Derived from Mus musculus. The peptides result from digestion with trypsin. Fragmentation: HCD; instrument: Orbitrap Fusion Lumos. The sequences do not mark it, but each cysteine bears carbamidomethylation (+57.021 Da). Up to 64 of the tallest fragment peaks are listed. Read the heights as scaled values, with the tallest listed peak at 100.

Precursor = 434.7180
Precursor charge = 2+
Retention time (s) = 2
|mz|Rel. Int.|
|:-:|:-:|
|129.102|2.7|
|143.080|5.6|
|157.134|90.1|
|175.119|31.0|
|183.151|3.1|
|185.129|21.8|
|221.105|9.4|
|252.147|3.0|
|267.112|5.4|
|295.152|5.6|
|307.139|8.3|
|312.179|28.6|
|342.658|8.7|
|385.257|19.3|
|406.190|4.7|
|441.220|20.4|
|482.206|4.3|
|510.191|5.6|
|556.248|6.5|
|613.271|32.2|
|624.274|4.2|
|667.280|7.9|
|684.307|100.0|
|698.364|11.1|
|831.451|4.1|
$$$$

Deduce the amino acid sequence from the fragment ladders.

Precursor (2+) at m/z 434.7180: neutral mass 867.421 Da.

From the C-terminus, the y series, with water plus one proton (19.018) as its origin:
y1 175.119: +156.101 = R
y2 312.179: +137.060 = H
y3 441.220: +129.041 = E
y4 556.248: +115.028 = D
y5 613.271: +57.023 = G
y6 684.307: +71.036 = A
Going from the last y ion to the whole peptide (MH+): 184.12 = a gap that fits A + L/I (order open)

Together the steps give [184.12]AGDEHR, with each open stretch written as its mass.

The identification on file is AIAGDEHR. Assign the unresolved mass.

184.12 = AI (calculated 184.121)
Its calculated mass is 867.420 Da, and the precursor gives 867.421.

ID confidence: very high, 99%
Assigned peaks:
- a2, 157.134
- y1, 175.119
- b2, 185.129
- y2-NH3, 295.152
- y5²⁺, 307.139
- y2, 312.179
- y6²⁺, 342.658
- y3, 441.220
- y4, 556.248
- y5, 613.271
- y6-NH3, 667.280
- y6, 684.307